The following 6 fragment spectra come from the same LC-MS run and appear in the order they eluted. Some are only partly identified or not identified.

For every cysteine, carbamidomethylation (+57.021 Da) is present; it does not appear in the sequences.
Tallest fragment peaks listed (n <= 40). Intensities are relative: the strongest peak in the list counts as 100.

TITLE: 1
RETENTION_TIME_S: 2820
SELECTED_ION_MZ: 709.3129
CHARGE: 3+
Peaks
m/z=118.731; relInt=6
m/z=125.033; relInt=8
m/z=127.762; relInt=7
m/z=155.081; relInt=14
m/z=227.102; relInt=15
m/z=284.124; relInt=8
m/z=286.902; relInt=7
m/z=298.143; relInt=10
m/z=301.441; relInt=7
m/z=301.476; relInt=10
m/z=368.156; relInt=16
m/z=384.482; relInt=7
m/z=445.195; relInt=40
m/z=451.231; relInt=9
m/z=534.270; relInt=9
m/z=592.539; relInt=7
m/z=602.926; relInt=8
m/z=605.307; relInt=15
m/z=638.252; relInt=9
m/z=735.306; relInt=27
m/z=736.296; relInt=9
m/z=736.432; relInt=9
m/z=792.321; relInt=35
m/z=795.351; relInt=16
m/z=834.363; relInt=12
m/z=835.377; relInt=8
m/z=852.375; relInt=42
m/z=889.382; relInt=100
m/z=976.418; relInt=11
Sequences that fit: {"EALHTAGDGPEASPGPSECSR picked at isotope +1": "fairly high"}
Mods: only the fixed ones; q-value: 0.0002
Interpreted peaks: 155.081 GP internal | 227.102 PE internal | 284.124 GPE internal | 368.156 y6 2+ | 445.195 y8 2+ | 451.231 b4 | 534.270 b5-H2O | 605.307 b6-H2O | 638.252 y5 | 735.306 y6 | 792.321 y7 | 795.351 b8 | 834.363 b9-H2O | 852.375 b9 | 889.382 y8 | 976.418 y9

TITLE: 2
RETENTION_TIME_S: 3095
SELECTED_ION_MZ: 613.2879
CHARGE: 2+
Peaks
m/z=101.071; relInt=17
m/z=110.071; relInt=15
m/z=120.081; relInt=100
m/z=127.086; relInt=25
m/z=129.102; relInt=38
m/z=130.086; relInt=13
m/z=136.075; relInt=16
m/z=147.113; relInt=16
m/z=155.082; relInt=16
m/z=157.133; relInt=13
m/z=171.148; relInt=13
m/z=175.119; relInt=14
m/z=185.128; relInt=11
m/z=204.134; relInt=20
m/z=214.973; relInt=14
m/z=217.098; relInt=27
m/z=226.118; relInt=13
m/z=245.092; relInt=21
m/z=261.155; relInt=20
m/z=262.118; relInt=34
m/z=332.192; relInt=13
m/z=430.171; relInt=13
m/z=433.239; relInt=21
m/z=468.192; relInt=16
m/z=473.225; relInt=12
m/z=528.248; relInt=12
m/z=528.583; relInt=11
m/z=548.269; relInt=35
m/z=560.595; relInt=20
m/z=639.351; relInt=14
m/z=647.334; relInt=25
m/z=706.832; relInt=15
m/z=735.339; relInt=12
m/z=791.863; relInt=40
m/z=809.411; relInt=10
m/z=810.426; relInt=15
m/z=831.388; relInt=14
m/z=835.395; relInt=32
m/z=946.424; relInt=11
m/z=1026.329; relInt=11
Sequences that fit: {"FNQGMVDTANK picked at isotope +1": "high"}
Mods: none; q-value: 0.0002
Interpreted peaks: 101.071 imm. Q | 120.081 imm. F | 129.102 y1-H2O | 130.086 y1-NH3 | 147.113 y1 | 245.092 b2-NH3 | 261.155 y2 | 262.118 b2 | 332.192 y3 | 430.171 b4-NH3 | 433.239 y4 | 473.225 y9-H2O 2+ | 548.269 y5 | 647.334 y6 | 835.395 y8

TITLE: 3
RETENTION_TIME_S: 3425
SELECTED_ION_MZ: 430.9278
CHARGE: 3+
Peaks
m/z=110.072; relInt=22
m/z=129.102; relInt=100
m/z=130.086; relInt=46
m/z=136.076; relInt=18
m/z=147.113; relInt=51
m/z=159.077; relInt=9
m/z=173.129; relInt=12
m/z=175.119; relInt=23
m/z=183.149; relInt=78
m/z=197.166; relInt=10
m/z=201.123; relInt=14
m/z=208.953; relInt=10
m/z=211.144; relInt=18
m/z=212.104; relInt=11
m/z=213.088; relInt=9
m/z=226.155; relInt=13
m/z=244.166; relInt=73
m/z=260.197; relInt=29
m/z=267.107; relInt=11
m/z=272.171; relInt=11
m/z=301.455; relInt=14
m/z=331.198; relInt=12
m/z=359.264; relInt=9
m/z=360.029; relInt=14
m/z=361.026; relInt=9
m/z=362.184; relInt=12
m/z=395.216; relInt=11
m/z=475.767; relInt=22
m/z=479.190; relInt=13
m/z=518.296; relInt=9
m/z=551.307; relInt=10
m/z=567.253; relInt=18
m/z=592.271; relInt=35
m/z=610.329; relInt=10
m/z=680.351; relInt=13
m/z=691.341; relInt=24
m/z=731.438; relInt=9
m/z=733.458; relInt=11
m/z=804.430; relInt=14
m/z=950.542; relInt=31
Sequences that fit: {"KPIPDEHLVLK picked at isotope +2": "high"}
Mods: none; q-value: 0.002
Interpreted peaks: 110.072 imm. H | 129.102 y1-H2O | 130.086 y1-NH3 | 147.113 y1 | 226.155 b2 | 260.197 y2 | 359.264 y3 | 475.767 y8 2+ | 479.190 PDEH internal | 592.271 PDEHL internal | 691.341 PDEHLV internal

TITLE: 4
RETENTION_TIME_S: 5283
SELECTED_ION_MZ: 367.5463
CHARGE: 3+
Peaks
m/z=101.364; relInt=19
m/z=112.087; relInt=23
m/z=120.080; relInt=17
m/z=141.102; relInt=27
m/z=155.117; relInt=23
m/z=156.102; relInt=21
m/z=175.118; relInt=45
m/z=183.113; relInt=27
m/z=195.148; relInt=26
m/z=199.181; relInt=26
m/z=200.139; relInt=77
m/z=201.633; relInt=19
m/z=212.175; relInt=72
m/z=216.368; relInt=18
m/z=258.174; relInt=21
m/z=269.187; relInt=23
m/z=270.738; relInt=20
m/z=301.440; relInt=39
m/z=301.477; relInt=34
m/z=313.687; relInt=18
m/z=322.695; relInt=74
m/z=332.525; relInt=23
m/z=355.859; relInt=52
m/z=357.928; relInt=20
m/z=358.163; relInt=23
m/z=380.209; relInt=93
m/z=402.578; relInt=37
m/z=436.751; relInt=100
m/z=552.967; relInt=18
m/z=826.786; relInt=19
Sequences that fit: {"NLLDEIARR picked at isotope +1": "high"}
Mods: none; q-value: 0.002
Interpreted peaks: 112.087 imm. R-NH3 | 175.118 y1 | 200.139 a2 | 201.633 y3 2+ | 258.174 y4 2+ | 313.687 y5-H2O 2+ | 322.695 y5 2+ | 358.163 LDE internal | 380.209 y6 2+ | 436.751 y7 2+

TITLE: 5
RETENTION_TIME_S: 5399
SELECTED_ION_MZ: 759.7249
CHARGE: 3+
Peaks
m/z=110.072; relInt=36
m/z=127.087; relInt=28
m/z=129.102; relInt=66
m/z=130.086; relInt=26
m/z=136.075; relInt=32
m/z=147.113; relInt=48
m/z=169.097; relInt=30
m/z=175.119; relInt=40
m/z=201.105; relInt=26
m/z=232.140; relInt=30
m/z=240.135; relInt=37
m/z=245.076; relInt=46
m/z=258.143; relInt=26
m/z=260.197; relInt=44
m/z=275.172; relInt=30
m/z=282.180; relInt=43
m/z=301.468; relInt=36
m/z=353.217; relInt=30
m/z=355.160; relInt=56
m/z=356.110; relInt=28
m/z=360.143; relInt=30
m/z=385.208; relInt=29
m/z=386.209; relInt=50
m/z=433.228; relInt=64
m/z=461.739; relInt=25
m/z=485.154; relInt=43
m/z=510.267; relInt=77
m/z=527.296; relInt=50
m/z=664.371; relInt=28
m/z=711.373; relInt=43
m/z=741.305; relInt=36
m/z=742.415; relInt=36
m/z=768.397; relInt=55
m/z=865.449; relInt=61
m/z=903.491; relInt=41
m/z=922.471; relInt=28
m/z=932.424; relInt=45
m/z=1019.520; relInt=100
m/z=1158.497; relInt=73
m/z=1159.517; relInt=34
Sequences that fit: {"APLAPDVPAAPAADPGPGPSPASPR picked at isotope +1": "high"}
Mods: none; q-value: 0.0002
Interpreted peaks: 169.097 b2 | 175.119 y1 | 240.135 PAA internal | 282.180 b3 | 353.217 b4 | 355.160 PAAD internal | 433.228 y9 2+ | 461.739 y10 2+ | 510.267 y11 2+ | 527.296 y5 | 711.373 y7 | 768.397 y8 | 865.449 y9 | 903.491 b10 | 922.471 y10 | 1019.520 y11

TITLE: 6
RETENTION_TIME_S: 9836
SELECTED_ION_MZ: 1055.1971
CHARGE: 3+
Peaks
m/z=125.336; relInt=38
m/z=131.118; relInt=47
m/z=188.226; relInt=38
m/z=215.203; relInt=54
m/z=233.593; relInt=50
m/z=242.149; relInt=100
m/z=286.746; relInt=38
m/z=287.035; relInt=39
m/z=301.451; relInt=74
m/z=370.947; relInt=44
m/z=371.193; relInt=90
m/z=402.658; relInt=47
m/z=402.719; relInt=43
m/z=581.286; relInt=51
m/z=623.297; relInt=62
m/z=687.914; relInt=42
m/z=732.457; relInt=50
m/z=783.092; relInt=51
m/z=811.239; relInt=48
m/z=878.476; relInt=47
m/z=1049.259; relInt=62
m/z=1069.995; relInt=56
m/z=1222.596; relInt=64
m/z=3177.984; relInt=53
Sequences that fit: {"LQELENLIANLGTGDEMVTDQAFEDRLK picked at isotope +1": "low"}
Interpreted peaks: 242.149 b2 | 371.193 b3 | 878.476 y7 | 1069.995 y19 2+ | 1222.596 y10

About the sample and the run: The sample derives from Sus scrofa domesticus. Peptides were generated by digestion with trypsin. MS2 spectra: HCD, acquired on Q Exactive HF.